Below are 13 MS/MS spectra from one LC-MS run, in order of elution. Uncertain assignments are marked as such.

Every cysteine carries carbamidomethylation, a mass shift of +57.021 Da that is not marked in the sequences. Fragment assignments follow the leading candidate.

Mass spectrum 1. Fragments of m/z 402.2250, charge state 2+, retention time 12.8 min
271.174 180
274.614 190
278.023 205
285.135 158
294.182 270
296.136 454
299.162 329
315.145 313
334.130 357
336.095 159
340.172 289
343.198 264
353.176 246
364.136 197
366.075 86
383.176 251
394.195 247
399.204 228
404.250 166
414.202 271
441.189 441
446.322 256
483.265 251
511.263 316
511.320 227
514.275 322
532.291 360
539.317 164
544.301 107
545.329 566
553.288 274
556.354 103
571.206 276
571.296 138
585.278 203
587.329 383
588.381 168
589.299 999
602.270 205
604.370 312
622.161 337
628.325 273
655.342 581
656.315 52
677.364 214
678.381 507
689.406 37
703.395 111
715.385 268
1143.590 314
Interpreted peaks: 589.299: y5; 532.291: y4; 514.275: y4-H2O; 294.182: y2; 571.296: y5-H2O
Putative IDs:
1. TIGTHFK - possible, 45%
Neutral mass: 802.435 Da

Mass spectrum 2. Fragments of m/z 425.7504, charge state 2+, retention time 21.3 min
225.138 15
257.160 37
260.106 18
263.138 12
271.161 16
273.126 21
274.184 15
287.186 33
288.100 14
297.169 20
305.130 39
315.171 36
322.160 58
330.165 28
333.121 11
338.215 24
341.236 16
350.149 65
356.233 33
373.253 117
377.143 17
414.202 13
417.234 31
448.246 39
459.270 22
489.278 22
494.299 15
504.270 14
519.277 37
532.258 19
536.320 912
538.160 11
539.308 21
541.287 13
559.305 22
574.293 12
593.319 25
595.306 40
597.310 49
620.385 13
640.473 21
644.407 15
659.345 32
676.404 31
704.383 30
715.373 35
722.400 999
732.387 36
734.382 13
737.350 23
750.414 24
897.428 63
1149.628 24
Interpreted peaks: nothing assigned
Putative IDs: no peptide assigned
Neutral mass: 849.486 Da

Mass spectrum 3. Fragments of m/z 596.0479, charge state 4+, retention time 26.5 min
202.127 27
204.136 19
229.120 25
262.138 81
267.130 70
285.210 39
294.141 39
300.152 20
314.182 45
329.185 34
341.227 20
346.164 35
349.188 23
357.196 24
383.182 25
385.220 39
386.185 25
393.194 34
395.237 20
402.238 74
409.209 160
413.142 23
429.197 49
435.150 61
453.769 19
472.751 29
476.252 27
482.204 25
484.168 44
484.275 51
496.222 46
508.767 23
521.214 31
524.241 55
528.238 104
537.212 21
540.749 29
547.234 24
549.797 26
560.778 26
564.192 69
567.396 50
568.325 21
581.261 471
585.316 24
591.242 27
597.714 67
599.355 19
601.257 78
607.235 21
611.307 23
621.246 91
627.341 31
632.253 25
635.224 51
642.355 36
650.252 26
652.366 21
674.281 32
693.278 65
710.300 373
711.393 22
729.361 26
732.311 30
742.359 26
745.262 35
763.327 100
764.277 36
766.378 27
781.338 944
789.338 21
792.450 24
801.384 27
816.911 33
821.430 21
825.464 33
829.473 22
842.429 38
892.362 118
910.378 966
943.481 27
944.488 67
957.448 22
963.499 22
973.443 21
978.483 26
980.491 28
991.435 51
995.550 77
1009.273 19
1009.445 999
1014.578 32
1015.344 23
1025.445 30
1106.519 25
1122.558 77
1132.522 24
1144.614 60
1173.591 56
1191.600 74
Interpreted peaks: nothing assigned
Putative IDs: none found
Neutral mass: 2380.162 Da

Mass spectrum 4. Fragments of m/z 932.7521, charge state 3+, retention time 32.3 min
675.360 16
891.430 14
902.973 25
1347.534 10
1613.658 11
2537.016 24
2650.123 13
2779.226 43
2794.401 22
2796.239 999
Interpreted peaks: 2796.239: prec; 2537.016: b22; 675.360: y6; 891.430: y8; 2650.123: b23; 1347.534: b12-H2O
Putative IDs:
1. TNIHSCDFSSESYTYISEGDKDLK - possible, 60%
Neutral mass: 2795.234 Da

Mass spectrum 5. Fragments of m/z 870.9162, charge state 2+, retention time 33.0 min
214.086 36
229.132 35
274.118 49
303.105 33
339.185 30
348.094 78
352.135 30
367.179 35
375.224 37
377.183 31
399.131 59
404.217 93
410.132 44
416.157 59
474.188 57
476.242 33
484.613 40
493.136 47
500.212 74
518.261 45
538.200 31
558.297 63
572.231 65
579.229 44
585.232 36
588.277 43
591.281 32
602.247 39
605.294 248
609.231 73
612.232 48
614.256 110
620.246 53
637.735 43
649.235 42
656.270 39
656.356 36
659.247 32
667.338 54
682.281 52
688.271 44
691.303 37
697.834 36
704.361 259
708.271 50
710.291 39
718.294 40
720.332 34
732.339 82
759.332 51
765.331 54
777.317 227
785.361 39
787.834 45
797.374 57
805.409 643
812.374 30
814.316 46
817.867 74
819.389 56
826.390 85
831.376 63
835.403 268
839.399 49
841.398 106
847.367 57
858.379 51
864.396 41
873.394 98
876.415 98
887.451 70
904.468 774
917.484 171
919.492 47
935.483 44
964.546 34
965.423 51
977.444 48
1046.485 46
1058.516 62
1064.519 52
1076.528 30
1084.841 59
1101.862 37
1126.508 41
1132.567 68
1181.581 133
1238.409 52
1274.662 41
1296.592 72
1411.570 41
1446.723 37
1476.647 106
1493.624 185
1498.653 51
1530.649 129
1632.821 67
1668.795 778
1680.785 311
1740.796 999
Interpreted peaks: nothing assigned
Putative IDs: not identified
Neutral mass: 1739.818 Da

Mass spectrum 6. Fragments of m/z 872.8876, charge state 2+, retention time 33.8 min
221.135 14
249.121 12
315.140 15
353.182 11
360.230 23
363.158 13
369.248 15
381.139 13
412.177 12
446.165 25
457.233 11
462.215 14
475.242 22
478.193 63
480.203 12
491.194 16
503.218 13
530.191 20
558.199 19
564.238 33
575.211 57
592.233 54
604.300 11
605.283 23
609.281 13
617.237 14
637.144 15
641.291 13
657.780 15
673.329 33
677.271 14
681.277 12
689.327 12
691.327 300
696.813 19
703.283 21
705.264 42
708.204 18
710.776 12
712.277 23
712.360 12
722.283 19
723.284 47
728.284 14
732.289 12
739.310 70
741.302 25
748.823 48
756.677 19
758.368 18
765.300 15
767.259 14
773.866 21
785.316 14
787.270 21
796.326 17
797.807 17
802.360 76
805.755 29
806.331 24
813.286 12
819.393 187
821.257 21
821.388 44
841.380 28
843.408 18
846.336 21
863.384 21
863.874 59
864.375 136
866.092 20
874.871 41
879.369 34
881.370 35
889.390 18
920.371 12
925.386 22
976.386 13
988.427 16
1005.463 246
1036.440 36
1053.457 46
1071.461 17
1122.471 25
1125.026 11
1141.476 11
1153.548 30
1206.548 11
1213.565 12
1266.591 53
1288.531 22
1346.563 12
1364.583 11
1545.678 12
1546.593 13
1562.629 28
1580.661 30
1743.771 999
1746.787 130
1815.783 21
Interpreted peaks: nothing assigned
Putative IDs: unidentified
Neutral mass: 1743.761 Da
Part of the spectrum fits: FTNDNFWQSEDNVK, 2+, precursor 872.38. Ions: 249.121: b2; 478.193: b4; 592.233: b5; 691.327: y6; 739.310: b6; 925.386: b7; 1005.463: y8

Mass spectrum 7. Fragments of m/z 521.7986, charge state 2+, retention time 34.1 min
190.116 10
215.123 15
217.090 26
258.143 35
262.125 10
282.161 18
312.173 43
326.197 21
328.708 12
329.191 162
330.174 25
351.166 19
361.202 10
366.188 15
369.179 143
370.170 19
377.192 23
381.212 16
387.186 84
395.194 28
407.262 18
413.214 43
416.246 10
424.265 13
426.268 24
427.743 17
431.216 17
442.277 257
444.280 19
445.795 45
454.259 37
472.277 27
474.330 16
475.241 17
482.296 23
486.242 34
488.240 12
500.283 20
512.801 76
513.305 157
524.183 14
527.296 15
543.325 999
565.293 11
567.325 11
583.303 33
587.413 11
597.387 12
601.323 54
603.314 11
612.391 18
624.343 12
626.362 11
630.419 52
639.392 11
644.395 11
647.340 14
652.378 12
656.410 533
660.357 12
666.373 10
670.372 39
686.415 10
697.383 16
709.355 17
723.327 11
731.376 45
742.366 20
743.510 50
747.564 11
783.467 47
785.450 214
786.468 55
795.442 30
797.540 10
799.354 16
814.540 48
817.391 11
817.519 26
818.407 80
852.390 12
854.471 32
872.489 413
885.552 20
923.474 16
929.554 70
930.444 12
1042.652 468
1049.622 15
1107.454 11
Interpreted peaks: nothing assigned
Putative IDs: no peptide assigned
Neutral mass: 1041.583 Da

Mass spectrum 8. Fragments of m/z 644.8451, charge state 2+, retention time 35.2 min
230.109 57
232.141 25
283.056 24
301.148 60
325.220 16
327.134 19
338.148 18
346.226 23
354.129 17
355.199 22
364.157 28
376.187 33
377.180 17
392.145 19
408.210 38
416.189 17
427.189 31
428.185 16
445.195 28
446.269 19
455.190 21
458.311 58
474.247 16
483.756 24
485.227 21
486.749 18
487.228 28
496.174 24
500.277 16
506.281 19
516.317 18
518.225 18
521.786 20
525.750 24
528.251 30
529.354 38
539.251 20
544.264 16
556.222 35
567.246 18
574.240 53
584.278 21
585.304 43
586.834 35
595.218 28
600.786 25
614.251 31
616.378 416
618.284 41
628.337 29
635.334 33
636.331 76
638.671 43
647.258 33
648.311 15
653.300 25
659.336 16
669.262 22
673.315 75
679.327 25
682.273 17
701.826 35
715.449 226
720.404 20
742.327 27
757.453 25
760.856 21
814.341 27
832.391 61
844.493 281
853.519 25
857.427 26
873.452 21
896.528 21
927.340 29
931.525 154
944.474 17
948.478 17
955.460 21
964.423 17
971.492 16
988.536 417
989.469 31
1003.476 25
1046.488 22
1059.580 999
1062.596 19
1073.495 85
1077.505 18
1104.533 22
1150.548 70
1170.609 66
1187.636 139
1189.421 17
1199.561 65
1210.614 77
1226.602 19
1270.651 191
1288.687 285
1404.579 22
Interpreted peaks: nothing assigned
Putative IDs: none found
Neutral mass: 1287.676 Da

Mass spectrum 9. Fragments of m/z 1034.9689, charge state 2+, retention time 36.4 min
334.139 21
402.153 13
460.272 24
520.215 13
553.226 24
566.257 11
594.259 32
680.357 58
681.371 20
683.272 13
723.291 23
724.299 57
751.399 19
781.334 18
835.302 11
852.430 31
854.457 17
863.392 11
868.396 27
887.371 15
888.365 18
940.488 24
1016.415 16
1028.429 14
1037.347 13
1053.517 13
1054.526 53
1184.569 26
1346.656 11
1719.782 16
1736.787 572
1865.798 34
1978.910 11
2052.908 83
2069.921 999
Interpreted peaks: nothing assigned
Putative IDs: unknown
Neutral mass: 2067.923 Da
Part of the spectrum fits: GFEPYEYENSTAGYELAK, 2+, precursor 1034.46. Ions: 334.139: b3; 594.259: b5; 680.357: y6; 751.399: y7; 1053.517: y10

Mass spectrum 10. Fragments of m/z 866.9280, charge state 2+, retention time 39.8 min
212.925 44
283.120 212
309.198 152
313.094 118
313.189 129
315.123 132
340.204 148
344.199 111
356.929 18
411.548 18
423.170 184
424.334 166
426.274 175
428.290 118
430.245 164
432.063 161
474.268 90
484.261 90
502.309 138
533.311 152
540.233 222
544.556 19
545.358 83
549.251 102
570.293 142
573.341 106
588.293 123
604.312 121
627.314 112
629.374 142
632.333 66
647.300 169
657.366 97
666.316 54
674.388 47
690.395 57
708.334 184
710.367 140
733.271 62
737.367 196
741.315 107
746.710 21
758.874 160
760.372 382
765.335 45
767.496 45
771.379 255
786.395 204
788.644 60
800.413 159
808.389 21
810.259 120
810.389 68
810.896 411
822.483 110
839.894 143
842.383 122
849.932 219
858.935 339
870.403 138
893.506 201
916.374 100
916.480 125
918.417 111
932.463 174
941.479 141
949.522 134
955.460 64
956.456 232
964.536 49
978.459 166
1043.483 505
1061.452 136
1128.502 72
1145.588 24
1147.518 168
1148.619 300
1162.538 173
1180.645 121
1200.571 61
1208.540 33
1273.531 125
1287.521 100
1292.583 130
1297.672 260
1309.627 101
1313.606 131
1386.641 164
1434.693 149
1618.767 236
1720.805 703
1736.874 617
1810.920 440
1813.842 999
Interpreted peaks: nothing assigned
Putative IDs: none found
Neutral mass: 1731.841 Da

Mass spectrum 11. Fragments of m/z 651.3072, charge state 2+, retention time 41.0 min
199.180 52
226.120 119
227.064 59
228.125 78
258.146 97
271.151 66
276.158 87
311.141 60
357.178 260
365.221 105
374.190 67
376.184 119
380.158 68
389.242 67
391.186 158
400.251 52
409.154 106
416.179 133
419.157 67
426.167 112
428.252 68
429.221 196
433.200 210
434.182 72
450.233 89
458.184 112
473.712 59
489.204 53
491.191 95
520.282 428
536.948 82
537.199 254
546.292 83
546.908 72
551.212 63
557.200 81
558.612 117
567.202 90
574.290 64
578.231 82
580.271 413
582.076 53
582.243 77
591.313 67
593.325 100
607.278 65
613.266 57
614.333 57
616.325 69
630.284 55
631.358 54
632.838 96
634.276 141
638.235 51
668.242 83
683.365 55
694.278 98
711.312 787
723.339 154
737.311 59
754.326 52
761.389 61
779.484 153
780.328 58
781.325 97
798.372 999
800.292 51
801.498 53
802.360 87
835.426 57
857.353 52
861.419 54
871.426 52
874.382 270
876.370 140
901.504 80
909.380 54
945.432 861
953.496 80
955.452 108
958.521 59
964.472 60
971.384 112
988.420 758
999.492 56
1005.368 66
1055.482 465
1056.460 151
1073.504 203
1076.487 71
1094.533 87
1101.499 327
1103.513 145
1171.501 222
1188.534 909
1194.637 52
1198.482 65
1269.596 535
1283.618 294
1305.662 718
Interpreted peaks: 1188.534: y10; 711.312: y6; 988.420: y8; 580.271: y5; 1101.499: y9; 874.382: y7; 1171.501: y10-NH3; 433.200: y4; 416.179: y4-NH3; 376.184: y3; 971.384: y8-NH3; 409.154: internal NYM; 694.278: y6-NH3; 428.252: b4; 591.313: b5; 574.290: b5-NH3; 857.353: y7-NH3
Putative IDs:
1. ISLNYMFGNDK - probable, 90%
Neutral mass: 1300.600 Da
Probably co-isolated: IDQFYDMIEK, 2+, precursor 651.31. Ions: 357.178: b3; 389.242: y3; 520.282: y4; 798.372: y6; 945.432: y7

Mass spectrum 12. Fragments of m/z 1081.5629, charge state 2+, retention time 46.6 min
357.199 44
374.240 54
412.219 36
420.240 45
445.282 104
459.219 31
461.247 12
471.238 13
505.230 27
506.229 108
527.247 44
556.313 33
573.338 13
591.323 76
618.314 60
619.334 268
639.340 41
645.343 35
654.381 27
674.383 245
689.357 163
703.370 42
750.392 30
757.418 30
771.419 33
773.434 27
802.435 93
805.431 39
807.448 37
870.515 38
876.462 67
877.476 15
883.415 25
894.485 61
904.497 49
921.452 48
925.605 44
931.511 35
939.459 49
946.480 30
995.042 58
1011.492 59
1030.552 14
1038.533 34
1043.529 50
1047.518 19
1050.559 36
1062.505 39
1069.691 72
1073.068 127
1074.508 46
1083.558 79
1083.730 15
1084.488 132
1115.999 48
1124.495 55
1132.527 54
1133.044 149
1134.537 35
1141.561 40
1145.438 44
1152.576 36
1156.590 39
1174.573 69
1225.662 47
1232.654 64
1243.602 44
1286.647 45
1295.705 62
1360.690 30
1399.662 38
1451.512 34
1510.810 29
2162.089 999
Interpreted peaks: nothing assigned
Putative IDs: unassigned
Neutral mass: 2161.111 Da

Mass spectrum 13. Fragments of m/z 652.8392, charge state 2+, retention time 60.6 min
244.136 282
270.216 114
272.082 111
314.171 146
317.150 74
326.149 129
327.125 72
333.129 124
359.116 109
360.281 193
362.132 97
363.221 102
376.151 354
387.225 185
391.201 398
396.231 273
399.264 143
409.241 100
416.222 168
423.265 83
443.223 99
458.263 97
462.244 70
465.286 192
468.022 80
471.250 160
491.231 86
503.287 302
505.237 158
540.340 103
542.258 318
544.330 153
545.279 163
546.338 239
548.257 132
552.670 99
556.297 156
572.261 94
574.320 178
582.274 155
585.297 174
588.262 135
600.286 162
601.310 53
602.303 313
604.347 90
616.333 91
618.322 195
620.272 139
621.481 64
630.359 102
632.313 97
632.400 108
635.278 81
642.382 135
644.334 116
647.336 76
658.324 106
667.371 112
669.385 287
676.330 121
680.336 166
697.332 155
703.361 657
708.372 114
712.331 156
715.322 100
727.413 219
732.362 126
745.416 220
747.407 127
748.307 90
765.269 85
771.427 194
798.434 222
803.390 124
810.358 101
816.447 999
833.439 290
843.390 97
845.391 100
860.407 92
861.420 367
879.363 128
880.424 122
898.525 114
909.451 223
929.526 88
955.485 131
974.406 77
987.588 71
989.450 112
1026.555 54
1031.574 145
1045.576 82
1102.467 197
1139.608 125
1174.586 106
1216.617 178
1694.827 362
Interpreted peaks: nothing assigned
Putative IDs: no peptide assigned
Neutral mass: 1303.664 Da

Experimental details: The material is from Flavobacterium johnsoniae. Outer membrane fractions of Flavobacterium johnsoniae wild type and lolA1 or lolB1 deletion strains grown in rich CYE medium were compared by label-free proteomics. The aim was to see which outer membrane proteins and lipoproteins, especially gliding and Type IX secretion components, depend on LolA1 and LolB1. Digestion protease: trypsin. MS/MS acquired on timsTOF Pro.